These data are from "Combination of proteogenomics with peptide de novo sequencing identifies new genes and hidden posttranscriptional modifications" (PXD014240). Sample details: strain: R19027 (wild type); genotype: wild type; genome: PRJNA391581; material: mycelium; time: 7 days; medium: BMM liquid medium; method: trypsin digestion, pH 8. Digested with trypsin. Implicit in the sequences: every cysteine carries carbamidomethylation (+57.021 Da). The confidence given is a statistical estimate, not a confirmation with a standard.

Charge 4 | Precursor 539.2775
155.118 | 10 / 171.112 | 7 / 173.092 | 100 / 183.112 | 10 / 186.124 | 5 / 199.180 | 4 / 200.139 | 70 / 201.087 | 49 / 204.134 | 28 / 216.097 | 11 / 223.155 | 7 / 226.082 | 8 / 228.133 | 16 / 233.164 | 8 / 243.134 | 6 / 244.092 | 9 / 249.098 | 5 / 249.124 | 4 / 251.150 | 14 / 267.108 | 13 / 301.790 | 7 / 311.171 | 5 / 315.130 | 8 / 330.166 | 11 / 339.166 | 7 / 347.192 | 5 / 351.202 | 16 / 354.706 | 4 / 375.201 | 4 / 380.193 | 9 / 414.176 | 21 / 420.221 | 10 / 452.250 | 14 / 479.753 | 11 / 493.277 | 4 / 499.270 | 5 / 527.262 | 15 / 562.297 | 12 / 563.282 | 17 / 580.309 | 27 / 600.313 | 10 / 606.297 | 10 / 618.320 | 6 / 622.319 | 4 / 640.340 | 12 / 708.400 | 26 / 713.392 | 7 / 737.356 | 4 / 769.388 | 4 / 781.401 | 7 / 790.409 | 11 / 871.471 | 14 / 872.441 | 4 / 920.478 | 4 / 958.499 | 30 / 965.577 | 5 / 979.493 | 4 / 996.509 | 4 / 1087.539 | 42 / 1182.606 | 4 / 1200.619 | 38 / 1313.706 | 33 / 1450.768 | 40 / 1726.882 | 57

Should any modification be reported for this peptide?
Modifications to report: none.

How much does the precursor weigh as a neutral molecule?
Neutral mass: 2153.081 Da; formula: (m/z − 1.00728) × 4.

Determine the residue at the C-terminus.
Residue: lysine (K).

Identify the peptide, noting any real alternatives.
AENLFEHLLESYKQTFGK [99%]

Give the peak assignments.
a2 173.092, y2-H2O 186.124, NL-CO internal 200.139, b2 201.087, y2 204.134, EN-CO internal 216.097, HL-CO internal 223.155, EN-H2O internal 226.082, NL internal 228.133, LE internal 243.134, EN internal 244.092, EH-H2O internal 249.098, TF internal 249.124, HL internal 251.150, EH internal 267.108, b3 315.130, LES internal 330.166, y3 351.202, y6++ 354.706, NLF internal 375.201, EHL internal 380.193, FEH internal 414.176, YKQ internal 420.221, y4 452.250, y8++ 479.753, EHLL internal 493.277, LFEH internal 527.262, y5-H2O 562.297, y5-NH3 563.282, y5 580.309, y6 708.400, y13-H2O++ 781.401, y13++ 790.409, y7 871.471, y15++ 920.478, y8 958.499, y9 1087.539, y10-H2O 1182.606, y10 1200.619, y11 1313.706, y12 1450.768, y14 1726.882